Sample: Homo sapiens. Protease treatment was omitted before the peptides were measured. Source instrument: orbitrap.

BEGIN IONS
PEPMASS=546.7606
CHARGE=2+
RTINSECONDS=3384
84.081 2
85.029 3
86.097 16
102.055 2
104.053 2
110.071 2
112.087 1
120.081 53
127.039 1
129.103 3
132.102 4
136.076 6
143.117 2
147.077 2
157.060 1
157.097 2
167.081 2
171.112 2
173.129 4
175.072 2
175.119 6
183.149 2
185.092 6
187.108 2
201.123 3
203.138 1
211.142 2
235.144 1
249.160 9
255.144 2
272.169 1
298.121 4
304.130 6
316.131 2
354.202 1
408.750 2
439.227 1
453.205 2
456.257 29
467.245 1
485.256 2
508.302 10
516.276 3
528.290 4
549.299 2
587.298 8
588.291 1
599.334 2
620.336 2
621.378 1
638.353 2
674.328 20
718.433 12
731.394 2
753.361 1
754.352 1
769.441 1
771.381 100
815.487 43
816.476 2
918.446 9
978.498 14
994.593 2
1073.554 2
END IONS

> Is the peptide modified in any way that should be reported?
No.

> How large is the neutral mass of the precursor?
Applying (m/z − 1.00728) × 2 yields 1091.507 Da.

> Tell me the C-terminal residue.
Arginine, written R.

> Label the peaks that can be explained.
771.381 (y(7)); 120.081 (immonium F); 456.257 (y(4)); 674.328 (y(6)); 918.446 (y(8)); 587.298 (y(5)); 304.130 (b(3)-H2O); 185.092 (int. PS); 175.119 (y(1)); 298.121 (int. PSM-H2O); 104.053 (immonium M); 175.072 (b(2)); 167.081 (int. PS-H2O); 157.097 (int. PS-CO); 147.077 (a(2)); 316.131 (int. PSM); 255.144 (y(2)-NH3); 754.352 (y(7)-NH3); 157.060 (b(2)-H2O); 112.087 (immonium R-NH3); 439.227 (y(4)-NH3); 272.169 (y(2))

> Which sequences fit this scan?
1. SSFPSMPSPR (0.99)

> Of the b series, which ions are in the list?
b2.

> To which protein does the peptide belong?
Max-interacting protein 1 (MXI1, P50539), residues 32 to 41.

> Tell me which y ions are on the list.
y1, y2, y4, y5, y6, y7 and y8.

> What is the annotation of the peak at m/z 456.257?
m/z 456.257 represents y(4), namely the last 4 residues (PSPR), charge 1+.